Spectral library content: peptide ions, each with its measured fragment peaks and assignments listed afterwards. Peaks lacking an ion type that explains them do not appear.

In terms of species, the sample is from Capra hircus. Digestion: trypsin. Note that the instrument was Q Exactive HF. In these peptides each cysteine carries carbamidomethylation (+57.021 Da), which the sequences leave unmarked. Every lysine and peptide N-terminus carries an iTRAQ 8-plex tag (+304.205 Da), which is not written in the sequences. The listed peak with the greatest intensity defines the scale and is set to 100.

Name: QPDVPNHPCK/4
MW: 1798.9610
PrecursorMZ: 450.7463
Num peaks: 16
101.071 47 imm Q
110.071 100 imm H
305.210 16 intact tag
312.156 9 int(PDV)
349.162 15 int(PNH)
354.701 24 y3++
405.273 7 a1
423.233 11 y4++
433.267 50 b1
528.780 13 y6++
611.345 24 y2
628.329 8 b3-NH3
645.346 8 b3
660.307 6 int(PDVPNH)
708.397 62 y3
1056.563 4 y6
Posterior probability: 0.99

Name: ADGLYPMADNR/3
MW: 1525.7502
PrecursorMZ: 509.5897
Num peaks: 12
136.076 100 imm Y
175.119 10 y1
272.138 14 y2-NH3
286.140 4 int(DGL)
289.161 42 y2
376.248 13 b1
475.226 12 y4
548.295 48 b3
606.269 18 y5
633.385 20 a4
661.381 18 b4
703.320 33 y6
Posterior probability: 0.99

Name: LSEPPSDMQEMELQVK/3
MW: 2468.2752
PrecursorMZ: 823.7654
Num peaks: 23
101.071 11 imm Q
102.055 8 imm E
104.053 22 imm M
258.108 13 int(QE)
261.091 10 int(EM)
305.209 13 intact tag
389.149 7 int(MQE)
397.172 27 int(PPSD)
418.293 31 b1
451.315 49 y1
487.313 7 b2-H2O
505.327 18 b2
550.381 25 y2
606.374 9 a3
616.354 8 b3-H2O
634.368 100 b3
656.271 16 int(PPSDMQ)
661.410 10 y3-NH3
678.441 7 y3
731.422 9 b4
791.521 13 y4
1030.543 33 b7
1161.589 8 b8
Posterior probability: 0.99

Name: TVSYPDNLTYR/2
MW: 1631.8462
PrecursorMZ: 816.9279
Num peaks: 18
112.087 18 imm R-NH3
136.075 23 imm Y
158.093 18 y1-NH3
175.119 93 y1
321.157 11 y2-NH3
327.130 33 int(PDN)
406.257 37 b1
422.205 13 y3-NH3
487.315 11 b2-H2O
505.323 13 b2
574.349 19 b3-H2O
592.355 15 b3
649.338 14 y5-NH3
666.358 100 y5
755.418 14 b4
878.443 53 y7
1128.533 28 y9
1227.596 37 y10
Posterior probability: 0.99

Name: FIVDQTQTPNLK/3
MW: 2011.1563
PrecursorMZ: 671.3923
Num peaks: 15
101.071 28 imm Q
305.209 37 intact tag
388.254 8 y4++
424.283 15 a1
451.316 83 y1
452.273 100 b1
537.368 18 a2
564.398 25 y2
565.361 89 b2
661.417 9 y3-NH3
664.432 42 b3
678.439 17 y3
775.492 47 y4
779.458 43 b4
907.523 14 b5
Posterior probability: 0.99